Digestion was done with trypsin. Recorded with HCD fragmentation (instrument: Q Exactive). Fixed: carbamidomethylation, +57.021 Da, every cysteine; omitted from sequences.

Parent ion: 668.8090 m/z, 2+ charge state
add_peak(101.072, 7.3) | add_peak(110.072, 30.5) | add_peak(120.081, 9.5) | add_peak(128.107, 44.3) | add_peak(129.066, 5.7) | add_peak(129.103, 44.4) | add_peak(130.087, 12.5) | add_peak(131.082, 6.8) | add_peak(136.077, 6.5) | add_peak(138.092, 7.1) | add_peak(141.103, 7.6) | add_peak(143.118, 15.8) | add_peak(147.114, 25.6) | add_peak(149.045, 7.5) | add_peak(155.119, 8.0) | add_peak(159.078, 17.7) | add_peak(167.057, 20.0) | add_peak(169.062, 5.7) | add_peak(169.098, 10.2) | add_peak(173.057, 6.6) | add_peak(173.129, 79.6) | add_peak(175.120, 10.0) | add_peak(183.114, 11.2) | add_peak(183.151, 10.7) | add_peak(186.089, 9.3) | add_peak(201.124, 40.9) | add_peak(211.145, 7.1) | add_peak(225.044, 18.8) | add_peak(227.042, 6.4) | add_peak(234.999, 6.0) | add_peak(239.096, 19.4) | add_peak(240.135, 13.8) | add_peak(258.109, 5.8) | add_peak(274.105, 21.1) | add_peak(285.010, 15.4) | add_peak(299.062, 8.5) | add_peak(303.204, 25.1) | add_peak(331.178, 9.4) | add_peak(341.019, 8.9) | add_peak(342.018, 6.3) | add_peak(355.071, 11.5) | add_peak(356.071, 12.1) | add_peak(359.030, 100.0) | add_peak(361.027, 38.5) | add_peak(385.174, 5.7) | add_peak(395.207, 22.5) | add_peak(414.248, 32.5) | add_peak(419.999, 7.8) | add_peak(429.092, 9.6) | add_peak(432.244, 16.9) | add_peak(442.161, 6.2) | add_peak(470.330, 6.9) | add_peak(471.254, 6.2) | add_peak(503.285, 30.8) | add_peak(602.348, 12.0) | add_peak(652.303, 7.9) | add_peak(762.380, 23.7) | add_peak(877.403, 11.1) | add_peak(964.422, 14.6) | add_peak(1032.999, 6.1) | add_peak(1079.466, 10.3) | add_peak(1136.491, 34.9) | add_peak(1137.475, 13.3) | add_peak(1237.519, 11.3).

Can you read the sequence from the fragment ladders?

The neutral mass of the precursor (m/z 668.8090, 2+) is 1335.603 Da.

y series (read from the C-terminus; start 19.018, water plus a proton):
y1 147.114: +128.096 = K
y 303.204: +156.090 = a gap that fits R, or G + V (order open)
y 432.244: +129.040 = E
y 503.285: +71.041 = A
y 602.348: +99.063 = V
y 762.380: +160.032 = C(+57.02)
y 877.403: +115.023 = D
y 964.422: +87.019 = S
y 1079.466: +115.044 = D
y 1136.491: +57.025 = G
y 1237.519: +101.028 = T
Delta (MH+ - last y): 99.09 = V

These steps get as far as VTGDSDCVAE[gap 156.090]K, leaving the gaps open.

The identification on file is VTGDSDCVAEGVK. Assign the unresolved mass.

GV weighs 156.090, for the gap of 156.090.
The whole peptide comes to 1335.598 Da, against 1335.603 measured.

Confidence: 0.99
What each peak is: 147.11: y1, 303.20: y3, 432.24: y4, 503.29: y5, 602.35: y6, 762.38: y7, 877.40: y8, 964.42: y9, 1079.47: y10, 1136.49: y11, 1237.52: y12, 201.12: b2, 129.10: y1-H2O, 130.09: y1-NH3, 183.11: b2-H2O, 240.14: b3-H2O, 173.13: a2, 258.11: int. AEG, 274.11: int. TGD